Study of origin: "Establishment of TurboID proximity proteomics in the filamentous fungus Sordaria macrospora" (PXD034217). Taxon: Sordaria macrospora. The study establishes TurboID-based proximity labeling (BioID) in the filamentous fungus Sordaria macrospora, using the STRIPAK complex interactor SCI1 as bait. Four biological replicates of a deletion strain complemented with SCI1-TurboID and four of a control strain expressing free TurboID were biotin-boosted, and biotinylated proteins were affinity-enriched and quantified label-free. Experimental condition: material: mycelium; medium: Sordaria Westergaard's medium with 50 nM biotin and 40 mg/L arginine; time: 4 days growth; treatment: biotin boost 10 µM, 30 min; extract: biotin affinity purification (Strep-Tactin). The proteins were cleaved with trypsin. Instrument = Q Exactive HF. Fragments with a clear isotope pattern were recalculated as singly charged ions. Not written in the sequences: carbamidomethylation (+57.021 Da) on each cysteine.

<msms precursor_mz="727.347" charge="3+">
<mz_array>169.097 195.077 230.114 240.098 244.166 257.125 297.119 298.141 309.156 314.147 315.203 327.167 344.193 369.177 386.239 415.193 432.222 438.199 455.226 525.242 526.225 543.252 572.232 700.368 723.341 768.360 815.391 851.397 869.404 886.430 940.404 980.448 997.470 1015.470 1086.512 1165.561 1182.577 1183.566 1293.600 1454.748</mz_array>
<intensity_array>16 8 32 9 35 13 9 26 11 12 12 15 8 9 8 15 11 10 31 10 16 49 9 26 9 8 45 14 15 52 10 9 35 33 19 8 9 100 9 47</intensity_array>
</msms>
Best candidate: TQGQQPTQQPAEAN[+0.9840]GEQAAPK (0.99)
Calculated mass: 2179.0142 Da
Bonds covered: 13 of 20
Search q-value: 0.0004
From protein: Polyadenylate-binding protein (SMACR_03445, A0A8S8ZXM2)
Protein positions: 734-754
Protein's organism: Sordaria macrospora
Order not fixed by the main ion series: T1-Q2, G3-Q4, P6-Q8, G15-Q17, P20-K21
What each peak is: 1183.566 = y12, 886.430 = y9, 543.252 = b5, 815.391 = y8, 997.470 = b9, 244.166 = y2, 1015.470 = y10, 230.114 = b2, 455.226 = QQPT internal, 298.141 = PAE internal, 700.368 = y7, 1086.512 = y11, 169.097 = PA internal, 526.225 = b5-17, 869.404 = b8, 327.167 = QPT internal, 415.193 = b4, 851.397 = b8-18, 257.125 = QQ internal, 314.147 = QGQ internal, 315.203 = y3, 309.156 = QPT-18 internal, 525.242 = b5-18, 369.177 = PAEA internal, 1293.600 = y13-18, 980.448 = b9-17, 723.341 = b7-18, 1165.561 = b11, 386.239 = y4